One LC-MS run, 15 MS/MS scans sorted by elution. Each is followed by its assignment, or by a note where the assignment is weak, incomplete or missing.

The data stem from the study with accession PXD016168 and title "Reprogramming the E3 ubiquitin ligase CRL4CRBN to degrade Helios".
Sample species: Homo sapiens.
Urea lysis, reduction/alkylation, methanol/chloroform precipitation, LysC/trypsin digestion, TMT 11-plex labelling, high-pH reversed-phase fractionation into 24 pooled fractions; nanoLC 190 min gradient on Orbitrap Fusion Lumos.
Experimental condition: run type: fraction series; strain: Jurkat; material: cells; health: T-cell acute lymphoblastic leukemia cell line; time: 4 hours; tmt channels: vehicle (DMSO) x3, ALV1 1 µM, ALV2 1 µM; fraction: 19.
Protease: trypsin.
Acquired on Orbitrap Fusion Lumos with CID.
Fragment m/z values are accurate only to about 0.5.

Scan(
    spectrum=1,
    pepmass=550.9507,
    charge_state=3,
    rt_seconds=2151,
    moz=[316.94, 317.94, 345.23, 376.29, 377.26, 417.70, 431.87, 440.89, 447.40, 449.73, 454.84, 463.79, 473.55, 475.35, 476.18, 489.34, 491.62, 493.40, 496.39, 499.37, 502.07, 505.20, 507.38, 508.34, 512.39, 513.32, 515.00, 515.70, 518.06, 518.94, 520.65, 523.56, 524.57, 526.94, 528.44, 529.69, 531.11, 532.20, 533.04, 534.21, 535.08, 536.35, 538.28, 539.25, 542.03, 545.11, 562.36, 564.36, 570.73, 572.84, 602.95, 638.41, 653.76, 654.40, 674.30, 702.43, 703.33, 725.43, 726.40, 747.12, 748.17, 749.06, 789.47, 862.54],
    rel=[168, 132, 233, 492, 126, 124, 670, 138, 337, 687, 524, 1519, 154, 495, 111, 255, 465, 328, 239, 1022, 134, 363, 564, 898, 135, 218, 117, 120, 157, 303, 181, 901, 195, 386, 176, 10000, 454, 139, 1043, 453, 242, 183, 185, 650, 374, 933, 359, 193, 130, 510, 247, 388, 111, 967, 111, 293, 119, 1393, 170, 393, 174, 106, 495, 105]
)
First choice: [+229.1629]-N[+0.9840]ENNSHAFMK[+229.1629]
Estimated probability: 0.75
Close rivals: [+229.1629]-NEN[+0.9840]NSHAFMK[+229.1629] (confidence 0.10); [+229.1629]-NENN[+0.9840]SHAFMK[+229.1629] (confidence 0.10)
Peaks accounted for (best match):
b1: 345.23
y1: 376.29
y1 M+1: 377.26
y5^2: 431.87
b6^2: 463.79
y6^2: 475.35
y2-H2O: 489.34
b7^2: 499.37
y2: 507.38
y7-H2O^2: 523.56
precursor-H2O^3: 545.11
b8^2: 572.84
b9^2: 638.41
y3: 654.40
b4: 702.43
b4 M+1: 703.33
y4: 725.43
y4 M+1: 726.40
b5: 789.47

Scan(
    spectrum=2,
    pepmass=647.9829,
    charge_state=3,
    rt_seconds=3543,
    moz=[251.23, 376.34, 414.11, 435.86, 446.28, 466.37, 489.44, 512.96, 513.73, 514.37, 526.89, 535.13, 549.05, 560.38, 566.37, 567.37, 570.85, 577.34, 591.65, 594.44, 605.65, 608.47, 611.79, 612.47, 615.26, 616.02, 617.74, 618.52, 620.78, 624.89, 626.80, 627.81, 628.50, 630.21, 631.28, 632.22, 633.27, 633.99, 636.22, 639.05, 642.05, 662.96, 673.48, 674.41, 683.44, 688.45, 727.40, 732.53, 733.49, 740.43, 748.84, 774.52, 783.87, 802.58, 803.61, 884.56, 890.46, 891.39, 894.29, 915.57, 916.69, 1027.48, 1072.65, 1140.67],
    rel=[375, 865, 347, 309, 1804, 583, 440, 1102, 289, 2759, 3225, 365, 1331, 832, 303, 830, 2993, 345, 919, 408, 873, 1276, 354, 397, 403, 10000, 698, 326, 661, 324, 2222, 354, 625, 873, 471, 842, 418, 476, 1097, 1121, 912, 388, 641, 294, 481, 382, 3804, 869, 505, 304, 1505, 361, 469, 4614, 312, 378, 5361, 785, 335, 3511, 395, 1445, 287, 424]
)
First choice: [+229.1629]-TN[+0.9840]NIELHYC[+57.0215]TGAYR
Estimated probability: 0.95
Peaks accounted for:
b2: 446.28
y4: 466.37
y8^2: 514.37
b7^2: 526.89
b3: 560.38
y5: 567.37
y9^2: 570.85
b8^2: 608.47
precursor-H2O^3: 642.05
b4: 673.48
b4 M+1: 674.41
b9^2: 688.45
y6: 727.40
y12^2: 748.84
a5: 774.52
b5: 802.58
b5 M+1: 803.61
b13^2: 884.56
y7: 890.46
y7 M+1: 891.39
b6: 915.57
b6 M+1: 916.69
y8: 1027.48
y9: 1140.67

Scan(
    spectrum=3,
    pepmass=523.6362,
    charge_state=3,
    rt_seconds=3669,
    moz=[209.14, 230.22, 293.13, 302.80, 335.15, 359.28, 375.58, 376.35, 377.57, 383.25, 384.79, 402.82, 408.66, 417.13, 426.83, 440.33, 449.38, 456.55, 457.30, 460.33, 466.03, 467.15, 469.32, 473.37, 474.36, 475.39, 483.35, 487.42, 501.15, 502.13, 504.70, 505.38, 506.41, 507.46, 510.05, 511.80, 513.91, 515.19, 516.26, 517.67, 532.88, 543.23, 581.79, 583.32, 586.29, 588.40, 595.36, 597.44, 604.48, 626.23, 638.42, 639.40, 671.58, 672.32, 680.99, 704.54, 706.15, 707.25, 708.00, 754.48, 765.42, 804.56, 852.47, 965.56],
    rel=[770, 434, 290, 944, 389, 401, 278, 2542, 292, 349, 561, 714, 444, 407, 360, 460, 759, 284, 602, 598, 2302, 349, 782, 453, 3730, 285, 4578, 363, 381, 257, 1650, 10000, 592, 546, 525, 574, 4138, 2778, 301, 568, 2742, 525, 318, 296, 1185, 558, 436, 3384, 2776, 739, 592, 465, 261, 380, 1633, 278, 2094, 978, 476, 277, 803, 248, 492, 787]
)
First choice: DK[+229.1629]YESLVEK[+229.1629]
Estimated probability: 0.99
Peaks accounted for:
y3^2: 302.80
y1: 376.35
b4^2: 383.25
y5^2: 402.82
b5^2: 426.83
b2: 473.37
b6-H2O^2: 474.36
b6^2: 483.35
y2: 505.38
y2 M+1: 506.41
b7^2: 532.88
b8^2: 597.44
y3: 604.48
b4: 765.42
y5: 804.56
b5: 852.47
b6: 965.56

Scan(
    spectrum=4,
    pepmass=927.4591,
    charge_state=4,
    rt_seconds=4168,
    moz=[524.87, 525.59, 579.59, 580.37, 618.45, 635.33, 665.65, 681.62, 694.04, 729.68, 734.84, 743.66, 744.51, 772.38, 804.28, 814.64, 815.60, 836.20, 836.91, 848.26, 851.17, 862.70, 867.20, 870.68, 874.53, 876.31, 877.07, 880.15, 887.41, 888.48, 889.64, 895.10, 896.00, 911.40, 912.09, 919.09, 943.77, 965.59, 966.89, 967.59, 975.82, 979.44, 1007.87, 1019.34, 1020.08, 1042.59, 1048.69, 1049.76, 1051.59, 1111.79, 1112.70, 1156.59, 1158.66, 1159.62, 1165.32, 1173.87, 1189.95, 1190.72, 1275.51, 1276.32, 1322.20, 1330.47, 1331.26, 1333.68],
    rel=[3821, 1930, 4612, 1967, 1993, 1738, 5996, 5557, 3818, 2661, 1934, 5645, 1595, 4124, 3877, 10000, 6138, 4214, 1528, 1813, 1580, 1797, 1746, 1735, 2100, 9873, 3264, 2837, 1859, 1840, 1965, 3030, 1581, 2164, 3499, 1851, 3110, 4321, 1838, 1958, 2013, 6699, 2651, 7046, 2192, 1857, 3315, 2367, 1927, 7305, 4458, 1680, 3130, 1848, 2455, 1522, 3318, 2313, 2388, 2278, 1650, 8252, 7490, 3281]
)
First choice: [+229.1629]-GSGFGHN[+0.9840]GVDGNGVGQSQAGSGSTPSEPHPVLEK[+229.1629]
Estimated probability: 0.70
Close rivals: [+229.1629]-GSGFGHNGVDGN[+0.9840]GVGQSQAGSGSTPSEPHPVLEK[+229.1629] (confidence 0.25)
Peaks accounted for (best match):
y3: 618.45
b5: 635.33
b12^2: 665.65
y10^2: 681.62
b13^2: 694.04
b14^2: 743.66
b6: 772.38
y5: 814.64
y5 M+1: 815.60
b16^2: 836.20
b7: 887.41
b18^2: 943.77
y17^2: 975.82
y28^3 or b19^2: 979.44
b20^2: 1007.87
y18^2: 1019.34
y7: 1048.69
y7 M+1: 1049.76
y20^2: 1111.79
b10: 1158.66
b10 M+1: 1159.62
b24^2: 1173.87
y22^2: 1189.95
y24^2: 1275.51
b27^2: 1330.47

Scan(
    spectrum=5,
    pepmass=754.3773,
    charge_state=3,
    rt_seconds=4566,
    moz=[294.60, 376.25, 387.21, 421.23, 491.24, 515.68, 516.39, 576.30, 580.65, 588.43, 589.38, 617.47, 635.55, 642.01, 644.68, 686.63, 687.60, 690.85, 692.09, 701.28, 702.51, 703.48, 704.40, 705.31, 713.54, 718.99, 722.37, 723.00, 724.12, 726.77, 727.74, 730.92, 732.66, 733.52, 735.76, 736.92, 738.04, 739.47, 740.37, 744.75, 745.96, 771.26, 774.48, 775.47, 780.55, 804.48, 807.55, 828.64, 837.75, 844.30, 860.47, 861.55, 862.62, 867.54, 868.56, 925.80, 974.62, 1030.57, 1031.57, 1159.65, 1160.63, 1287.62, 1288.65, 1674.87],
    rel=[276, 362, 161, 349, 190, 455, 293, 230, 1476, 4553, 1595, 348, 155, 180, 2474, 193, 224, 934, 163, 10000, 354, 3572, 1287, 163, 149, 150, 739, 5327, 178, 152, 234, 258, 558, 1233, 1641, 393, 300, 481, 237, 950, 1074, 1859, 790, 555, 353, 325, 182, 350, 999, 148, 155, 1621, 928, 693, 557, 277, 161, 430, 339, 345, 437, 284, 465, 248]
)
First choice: [+229.1629]-M[+15.9949]QAYQYEQISADPDK[+229.1629]
Estimated probability: 0.99
Peaks accounted for:
y1: 376.25
b3: 576.30
b7^2: 580.65
y3: 588.43
y3 M+1: 589.38
b8^2: 644.68
b9^2: 701.28
y4: 703.48
y4 M+1: 704.40
b4-NH3: 722.37
b10-H2O^2: 735.76
b4: 739.47
b4 M+1: 740.37
b10^2: 744.75
b11-H2O^2: 771.26
y5: 774.48
b12-H2O^2: 828.64
b12^2: 837.75
y6: 861.55
y6 M+1: 862.62
b5: 867.54
y7: 974.62
b6: 1030.57
b6 M+1: 1031.57
b7: 1159.65
b8: 1287.62

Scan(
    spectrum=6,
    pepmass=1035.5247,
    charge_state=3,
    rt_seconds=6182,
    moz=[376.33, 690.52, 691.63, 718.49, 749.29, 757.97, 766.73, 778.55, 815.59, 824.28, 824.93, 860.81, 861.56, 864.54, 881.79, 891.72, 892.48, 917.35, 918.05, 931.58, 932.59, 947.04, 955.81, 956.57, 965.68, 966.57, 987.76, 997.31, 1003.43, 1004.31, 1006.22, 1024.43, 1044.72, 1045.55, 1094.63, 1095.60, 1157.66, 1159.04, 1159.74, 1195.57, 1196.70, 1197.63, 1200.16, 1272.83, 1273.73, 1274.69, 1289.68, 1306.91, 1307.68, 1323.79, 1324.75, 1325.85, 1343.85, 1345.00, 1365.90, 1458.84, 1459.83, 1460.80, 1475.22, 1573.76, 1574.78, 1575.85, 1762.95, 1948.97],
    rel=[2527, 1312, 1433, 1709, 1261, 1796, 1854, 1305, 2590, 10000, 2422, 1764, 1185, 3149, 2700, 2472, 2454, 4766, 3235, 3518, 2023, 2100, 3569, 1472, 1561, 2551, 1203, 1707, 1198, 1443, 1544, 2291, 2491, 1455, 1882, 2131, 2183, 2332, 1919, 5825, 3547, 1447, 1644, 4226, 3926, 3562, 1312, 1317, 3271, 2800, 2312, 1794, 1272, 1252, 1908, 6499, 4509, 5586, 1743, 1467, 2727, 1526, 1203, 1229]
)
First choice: [+229.1629]-C[+57.0215]SLQAAAILDAN[+0.9840]DAHQTETSSSQVK[+229.1629]
Estimated probability: 0.95
Peaks accounted for:
y1: 376.33
y4: 690.52
b4: 718.49
y19^3: 749.29
y12^2: 766.73
b13-H2O^2: 778.55
y13^2: 824.28
y6: 864.54
y14^2: 881.79
b15^2: 891.72
y15^2: 917.35
b7: 931.58
b7 M+1: 932.59
b16^2: 955.81
y7: 965.68
b17-H2O^2: 997.31
b17^2: 1006.22
b8: 1044.72
b8 M+1: 1045.55
y8: 1094.63
b9: 1157.66
y20^2: 1159.04
y9: 1195.57
y9 M+1: 1196.70
b10: 1272.83
b10 M+1: 1273.73
y10: 1323.79
y10 M+1: 1324.75
b11: 1343.85
b11 M+1: 1345.00
b12: 1458.84
b12 M+1: 1459.83
y11: 1460.80
b13: 1573.76

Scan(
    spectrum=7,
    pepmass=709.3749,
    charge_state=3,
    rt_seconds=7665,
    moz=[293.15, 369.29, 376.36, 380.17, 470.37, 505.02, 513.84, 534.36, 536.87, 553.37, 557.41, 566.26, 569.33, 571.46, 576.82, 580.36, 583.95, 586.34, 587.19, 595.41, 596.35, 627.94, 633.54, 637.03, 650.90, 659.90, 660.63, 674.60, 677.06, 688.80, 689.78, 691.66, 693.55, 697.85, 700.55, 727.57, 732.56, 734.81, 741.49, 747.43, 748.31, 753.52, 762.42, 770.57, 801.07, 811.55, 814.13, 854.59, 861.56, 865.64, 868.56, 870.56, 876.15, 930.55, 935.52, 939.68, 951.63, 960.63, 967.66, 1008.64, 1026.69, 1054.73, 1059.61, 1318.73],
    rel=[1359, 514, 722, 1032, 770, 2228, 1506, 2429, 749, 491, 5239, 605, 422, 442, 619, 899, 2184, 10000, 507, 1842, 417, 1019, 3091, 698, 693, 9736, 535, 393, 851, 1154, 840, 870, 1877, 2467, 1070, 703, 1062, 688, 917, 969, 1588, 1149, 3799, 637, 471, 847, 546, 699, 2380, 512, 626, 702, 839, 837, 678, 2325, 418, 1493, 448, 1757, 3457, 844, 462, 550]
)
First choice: [+229.1629]-GC[+57.0215]WDS[-18.0106]IHVVEVQEK[+229.1629]
Estimated probability: 0.85
Peaks accounted for:
y1: 376.36
b7^2: 534.36
b8^2: 583.95
y3 or b9^2: 633.54
b10^2: 697.85
y4: 732.56
y11^2 or b11^2: 747.43
b4: 748.31
b12^2: 811.55
y5: 861.56
b13^2: 876.15
b6: 930.55
y6: 960.63
y7: 1059.61

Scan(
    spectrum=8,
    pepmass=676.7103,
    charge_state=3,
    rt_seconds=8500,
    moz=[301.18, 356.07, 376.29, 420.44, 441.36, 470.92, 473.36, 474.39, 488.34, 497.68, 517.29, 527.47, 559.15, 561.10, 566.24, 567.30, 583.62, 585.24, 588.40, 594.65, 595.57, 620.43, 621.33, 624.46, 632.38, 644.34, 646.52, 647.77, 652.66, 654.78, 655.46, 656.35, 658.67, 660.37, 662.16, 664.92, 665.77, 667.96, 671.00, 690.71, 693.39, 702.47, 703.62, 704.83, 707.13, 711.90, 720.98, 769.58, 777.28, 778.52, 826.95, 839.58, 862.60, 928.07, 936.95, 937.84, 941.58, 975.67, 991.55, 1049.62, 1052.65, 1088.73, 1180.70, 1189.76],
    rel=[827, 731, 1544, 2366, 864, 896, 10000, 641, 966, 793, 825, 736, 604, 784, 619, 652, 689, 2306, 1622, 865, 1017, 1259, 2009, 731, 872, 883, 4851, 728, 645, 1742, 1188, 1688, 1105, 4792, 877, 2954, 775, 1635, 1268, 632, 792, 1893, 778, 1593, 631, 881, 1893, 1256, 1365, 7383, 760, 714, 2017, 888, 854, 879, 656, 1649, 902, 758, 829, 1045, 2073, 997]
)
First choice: [+229.1629]-Q[+0.9840]FDIQLLTHNDPK[+229.1629]
Estimated probability: 0.75
Close rivals: [+229.1629]-QFDIQ[+0.9840]LLTHNDPK[+229.1629] (confidence 0.20)
Peaks accounted for (best match):
y1: 376.29
y5^2: 420.44
y6^2: 470.92
y2: 473.36
y2 M+1: 474.39
b2-H2O or b6^2: 488.34
y7^2: 527.47
y3: 588.40
b8^2: 595.57
b3: 621.33
precursor-H2O^3: 671.00
y4: 702.47
y4 M+1: 703.62
b10-H2O^2: 711.90
b10^2: 720.98
b11-H2O^2: 769.58
b11^2: 778.52
y5: 839.58
b5: 862.60
b6: 975.67
b7: 1088.73
b8: 1189.76

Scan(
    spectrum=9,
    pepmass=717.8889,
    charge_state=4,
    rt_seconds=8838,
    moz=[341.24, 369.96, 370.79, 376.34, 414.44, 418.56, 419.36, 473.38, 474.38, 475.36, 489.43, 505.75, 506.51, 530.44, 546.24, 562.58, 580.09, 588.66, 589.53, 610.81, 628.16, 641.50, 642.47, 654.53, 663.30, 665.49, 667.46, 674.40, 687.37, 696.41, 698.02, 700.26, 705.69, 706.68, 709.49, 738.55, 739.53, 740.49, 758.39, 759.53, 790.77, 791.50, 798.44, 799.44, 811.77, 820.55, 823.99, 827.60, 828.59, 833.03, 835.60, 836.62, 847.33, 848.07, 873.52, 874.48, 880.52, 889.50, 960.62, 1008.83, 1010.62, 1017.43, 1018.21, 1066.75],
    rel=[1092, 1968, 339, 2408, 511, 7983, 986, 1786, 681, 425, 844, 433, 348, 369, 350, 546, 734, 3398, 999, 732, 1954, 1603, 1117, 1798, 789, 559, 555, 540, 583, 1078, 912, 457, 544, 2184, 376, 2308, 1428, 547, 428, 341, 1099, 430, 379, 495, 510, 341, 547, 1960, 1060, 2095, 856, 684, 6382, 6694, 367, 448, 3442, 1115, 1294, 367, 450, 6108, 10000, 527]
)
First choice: [+229.1629]-AHWLSIEGC[+57.0215]QPAIPENPPPAPK[+229.1629] with an M+1 precursor
Estimated probability: 0.90
Close rivals: [+229.1629]-AHWLSIEGC[+57.0215]Q[+0.9840]PAIPENPPPAPK[+229.1629] (confidence 0.05)
Peaks accounted for (best match):
y1: 376.34
y6^2: 418.56
y2: 473.38
y2 M+1: 474.38
y9^2: 588.66
y4: 641.50
b10^2: 706.68
y5: 738.55
y5 M+1: 739.53
b12^2: 790.77
y6: 835.60
b13^2: 847.33
b16^2: 1017.43

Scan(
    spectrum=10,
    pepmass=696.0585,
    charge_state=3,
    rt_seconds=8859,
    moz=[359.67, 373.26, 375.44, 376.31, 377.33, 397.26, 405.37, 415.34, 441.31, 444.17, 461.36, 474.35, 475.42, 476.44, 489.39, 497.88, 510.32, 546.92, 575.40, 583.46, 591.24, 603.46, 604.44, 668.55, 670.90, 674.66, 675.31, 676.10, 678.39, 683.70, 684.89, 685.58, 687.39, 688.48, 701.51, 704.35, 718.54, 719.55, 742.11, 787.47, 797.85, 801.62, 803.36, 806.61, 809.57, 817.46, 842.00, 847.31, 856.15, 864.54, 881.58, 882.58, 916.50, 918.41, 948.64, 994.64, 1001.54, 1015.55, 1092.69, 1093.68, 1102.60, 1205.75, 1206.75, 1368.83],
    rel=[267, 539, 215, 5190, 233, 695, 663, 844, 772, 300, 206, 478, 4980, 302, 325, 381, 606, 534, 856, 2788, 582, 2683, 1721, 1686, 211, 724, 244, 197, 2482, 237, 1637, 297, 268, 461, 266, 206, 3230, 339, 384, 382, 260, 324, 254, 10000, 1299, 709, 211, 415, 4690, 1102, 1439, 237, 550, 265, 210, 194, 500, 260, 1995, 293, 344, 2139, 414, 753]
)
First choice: [+229.1629]-GQPAIID[-18.0106]GELYNEVK[+229.1629]
Estimated probability: 0.70
Close rivals: [+229.1629]-GQPAIIDGE[-18.0106]LYNEVK[+229.1629] (confidence 0.15)
Peaks accounted for (best match):
y1: 376.31
y1 M+1: 377.33
b2: 415.34
y5^2: 441.31
y2: 475.42
y2 M+1: 476.44
y6^2: 497.88
b9^2: 546.92
b4: 583.46
b10^2: 603.46
y3: 604.44
a5: 668.55
b11^2: 684.89
y4-NH3: 701.51
y4: 718.54
y4 M+1: 719.55
b12^2: 742.11
b13^2: 806.61
b6: 809.57
b14^2: 856.15
y5-NH3: 864.54
y5: 881.58
y5 M+1: 882.58
y6: 994.64
b9: 1092.69
b9 M+1: 1093.68
b10: 1205.75
b10 M+1: 1206.75
b11: 1368.83

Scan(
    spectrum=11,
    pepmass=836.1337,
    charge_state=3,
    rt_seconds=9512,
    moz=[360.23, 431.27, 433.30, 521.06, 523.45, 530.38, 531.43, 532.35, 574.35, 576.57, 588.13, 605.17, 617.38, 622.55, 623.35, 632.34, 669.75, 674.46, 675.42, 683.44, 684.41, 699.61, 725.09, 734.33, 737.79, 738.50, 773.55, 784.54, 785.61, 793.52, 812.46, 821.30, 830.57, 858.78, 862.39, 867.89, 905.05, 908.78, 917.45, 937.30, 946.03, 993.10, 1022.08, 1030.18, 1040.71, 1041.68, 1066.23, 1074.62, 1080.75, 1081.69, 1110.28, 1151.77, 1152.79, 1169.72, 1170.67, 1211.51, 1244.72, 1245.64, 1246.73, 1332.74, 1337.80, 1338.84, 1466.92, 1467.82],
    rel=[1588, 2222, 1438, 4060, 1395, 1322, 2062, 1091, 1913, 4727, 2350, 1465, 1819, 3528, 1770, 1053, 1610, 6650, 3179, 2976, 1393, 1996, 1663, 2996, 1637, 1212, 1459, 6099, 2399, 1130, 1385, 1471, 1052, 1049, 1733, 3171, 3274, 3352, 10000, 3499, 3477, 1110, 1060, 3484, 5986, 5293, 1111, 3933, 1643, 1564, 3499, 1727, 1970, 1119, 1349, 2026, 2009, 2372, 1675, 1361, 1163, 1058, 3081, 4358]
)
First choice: [+229.1629]-VLLQTPAQAGEEPLGVGSVAAGGR
Estimated probability: 0.99
Peaks accounted for:
y4: 360.23
y5: 431.27
y12^2: 521.06
y6: 530.38
b9^2 or y13-H2O^2: 576.57
y7: 617.38
y8: 674.46
y8 M+1: 675.42
b4: 683.44
b4 M+1: 684.41
b12-H2O^2: 725.09
b12^2: 734.33
y9: 773.55
b5: 784.54
b5 M+1: 785.61
y10-H2O: 812.46
y10: 830.57
b15-H2O^2: 858.78
y19^2: 862.39
b15^2: 867.89
b16^2: 917.45
b17^2: 946.03
y12: 1040.71
b8: 1080.75
b9: 1151.77
y13: 1169.72
b11: 1337.80
b11 M+1: 1338.84
b12: 1466.92

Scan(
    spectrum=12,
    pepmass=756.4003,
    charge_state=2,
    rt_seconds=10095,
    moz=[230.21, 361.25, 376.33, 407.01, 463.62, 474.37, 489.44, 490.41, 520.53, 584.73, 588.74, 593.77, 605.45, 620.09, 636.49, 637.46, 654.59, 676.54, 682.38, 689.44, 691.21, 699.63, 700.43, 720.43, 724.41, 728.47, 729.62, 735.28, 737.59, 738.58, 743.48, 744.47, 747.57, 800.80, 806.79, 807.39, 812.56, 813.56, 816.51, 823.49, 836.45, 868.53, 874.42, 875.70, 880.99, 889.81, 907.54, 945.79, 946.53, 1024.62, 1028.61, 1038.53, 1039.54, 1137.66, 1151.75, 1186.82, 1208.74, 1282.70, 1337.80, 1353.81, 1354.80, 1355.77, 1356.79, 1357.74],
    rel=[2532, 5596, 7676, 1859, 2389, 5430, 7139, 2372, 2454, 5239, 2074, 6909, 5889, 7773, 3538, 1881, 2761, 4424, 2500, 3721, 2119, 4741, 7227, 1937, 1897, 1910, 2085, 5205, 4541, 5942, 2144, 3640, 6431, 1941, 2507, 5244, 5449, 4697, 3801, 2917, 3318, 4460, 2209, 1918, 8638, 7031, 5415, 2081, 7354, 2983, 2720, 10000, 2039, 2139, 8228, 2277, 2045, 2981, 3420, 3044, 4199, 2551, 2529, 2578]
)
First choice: [+229.1629]-MIMAFSNLAER
Estimated probability: 0.99
Peaks accounted for:
b1: 361.25
b2: 474.37
b3: 605.45
b4: 676.54
y6: 689.44
precursor-H2O^2: 747.57
b5: 823.49
y7: 836.45
y8: 907.54
b7: 1024.62
y9: 1038.53
y9 M+1: 1039.54
b8: 1137.66
y10: 1151.75
b9: 1208.74
b10: 1337.80

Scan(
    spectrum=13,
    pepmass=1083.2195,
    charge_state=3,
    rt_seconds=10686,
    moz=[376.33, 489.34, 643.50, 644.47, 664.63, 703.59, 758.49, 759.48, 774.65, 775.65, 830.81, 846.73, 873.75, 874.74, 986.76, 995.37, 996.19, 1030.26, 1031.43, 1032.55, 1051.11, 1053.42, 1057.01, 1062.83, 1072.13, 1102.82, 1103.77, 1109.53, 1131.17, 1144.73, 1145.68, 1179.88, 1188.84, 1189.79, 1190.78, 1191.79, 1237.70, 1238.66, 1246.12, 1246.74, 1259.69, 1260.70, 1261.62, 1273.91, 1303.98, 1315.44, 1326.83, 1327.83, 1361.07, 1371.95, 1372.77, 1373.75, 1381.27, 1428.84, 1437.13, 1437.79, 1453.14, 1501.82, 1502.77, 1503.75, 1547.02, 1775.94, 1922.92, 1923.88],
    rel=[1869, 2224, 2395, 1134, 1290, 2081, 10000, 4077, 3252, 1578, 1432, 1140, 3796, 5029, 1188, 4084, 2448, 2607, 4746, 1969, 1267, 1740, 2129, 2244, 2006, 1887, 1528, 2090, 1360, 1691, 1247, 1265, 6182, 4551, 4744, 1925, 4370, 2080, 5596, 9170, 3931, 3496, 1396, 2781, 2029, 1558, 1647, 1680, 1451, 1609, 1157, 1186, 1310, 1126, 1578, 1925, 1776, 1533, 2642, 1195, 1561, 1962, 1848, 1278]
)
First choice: [+229.1629]-DALNN[+0.9840]GTDIDLESGEFHSNDVATLLK[+229.1629]
Estimated probability: 0.75
Close rivals: [+229.1629]-DALN[+0.9840]NGTDIDLESGEFHSNDVATLLK[+229.1629] (confidence 0.10)
Peaks accounted for (best match):
y1: 376.33
y2: 489.34
b4: 643.50
b4 M+1: 644.47
y4: 703.59
b5: 758.49
b5 M+1: 759.48
y5: 774.65
y5 M+1: 775.65
y13^2 or y21^3: 830.81
y6: 873.75
y16^2: 995.37
b17^2: 1030.26
b8: 1031.43
b8 M+1: 1032.55
y8: 1102.82
y8 M+1: 1103.77
y18^2: 1109.53
b9: 1144.73
b9 M+1: 1145.68
y9: 1189.79
b21^2: 1237.70
y21^2: 1246.12
b10: 1259.69
b10 M+1: 1260.70
y10: 1326.83
y10 M+1: 1327.83
b25^2: 1437.13
b12: 1501.82

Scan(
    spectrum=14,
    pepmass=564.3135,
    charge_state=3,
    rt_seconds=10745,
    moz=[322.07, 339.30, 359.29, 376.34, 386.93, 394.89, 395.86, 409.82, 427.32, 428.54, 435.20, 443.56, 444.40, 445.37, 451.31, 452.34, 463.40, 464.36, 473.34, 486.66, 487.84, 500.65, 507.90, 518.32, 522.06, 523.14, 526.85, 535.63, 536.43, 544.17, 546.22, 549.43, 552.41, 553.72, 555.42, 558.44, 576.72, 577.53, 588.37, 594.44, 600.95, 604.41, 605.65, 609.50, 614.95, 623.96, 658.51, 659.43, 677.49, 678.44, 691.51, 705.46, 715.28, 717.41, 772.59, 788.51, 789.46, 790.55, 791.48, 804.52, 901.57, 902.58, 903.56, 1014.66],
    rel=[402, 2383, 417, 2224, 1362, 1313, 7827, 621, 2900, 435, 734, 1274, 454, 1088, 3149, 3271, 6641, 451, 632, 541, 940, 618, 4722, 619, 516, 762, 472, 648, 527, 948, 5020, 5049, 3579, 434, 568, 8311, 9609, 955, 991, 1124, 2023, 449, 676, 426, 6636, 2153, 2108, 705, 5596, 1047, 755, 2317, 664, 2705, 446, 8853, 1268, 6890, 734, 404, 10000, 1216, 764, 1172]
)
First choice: none found

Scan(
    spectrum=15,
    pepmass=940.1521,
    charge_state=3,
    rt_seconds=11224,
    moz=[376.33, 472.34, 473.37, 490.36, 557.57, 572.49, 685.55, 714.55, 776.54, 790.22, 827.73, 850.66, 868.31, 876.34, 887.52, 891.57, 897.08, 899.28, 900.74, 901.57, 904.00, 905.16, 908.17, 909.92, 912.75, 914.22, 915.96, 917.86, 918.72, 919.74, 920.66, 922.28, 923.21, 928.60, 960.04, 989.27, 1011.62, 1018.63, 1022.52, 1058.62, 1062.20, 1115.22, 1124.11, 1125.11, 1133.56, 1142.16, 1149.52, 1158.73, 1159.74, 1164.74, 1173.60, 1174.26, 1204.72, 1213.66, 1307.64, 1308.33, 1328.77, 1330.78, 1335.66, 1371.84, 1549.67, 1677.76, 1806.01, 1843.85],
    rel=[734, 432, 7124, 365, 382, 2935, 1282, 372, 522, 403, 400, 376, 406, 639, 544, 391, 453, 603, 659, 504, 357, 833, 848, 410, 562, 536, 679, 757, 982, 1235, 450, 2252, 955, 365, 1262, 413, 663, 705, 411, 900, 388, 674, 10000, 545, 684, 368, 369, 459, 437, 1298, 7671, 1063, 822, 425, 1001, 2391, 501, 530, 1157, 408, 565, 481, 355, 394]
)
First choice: TSQSVSGEEIDAMDVQQLSQIVPK[+229.1629]
Estimated probability: 0.99
Peaks accounted for:
y1: 376.33
y2: 473.37
y3: 572.49
y4: 685.55
b8: 776.54
b9-H2O: 887.52
y6: 900.74
b18^2: 960.04
b10: 1018.63
b20-H2O^2: 1058.62
b21^2: 1124.11
b11: 1133.56
y19^2: 1158.73
b22-H2O^2: 1164.74
b22^2: 1173.60
b12: 1204.72
a13 or y22-NH3^2: 1307.64
b13: 1335.66
b15: 1549.67
b16: 1677.76